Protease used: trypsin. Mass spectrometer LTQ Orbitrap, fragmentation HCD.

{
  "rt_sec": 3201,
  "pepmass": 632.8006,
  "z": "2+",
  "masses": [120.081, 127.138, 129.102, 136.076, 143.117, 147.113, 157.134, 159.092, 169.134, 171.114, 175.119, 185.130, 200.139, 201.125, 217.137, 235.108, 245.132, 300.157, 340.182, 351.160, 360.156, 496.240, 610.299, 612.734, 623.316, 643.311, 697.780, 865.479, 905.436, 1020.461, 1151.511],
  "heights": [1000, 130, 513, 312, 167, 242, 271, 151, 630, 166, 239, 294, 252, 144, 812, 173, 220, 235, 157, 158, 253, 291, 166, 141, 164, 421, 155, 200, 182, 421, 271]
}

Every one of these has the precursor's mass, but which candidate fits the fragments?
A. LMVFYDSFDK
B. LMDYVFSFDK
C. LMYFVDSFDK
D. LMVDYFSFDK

B = LMDYVFSFDK.

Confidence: 0.99
Peak assignments:
ion	m/z
y1	147.11
y4	496.24
y5	643.31
y7	905.44
y8	1020.46
y9	1151.51
b2	245.13
b3	360.16
y1-H2O	129.10
a2	217.14
int. FS	235.11
immonium F	120.08
immonium Y	136.08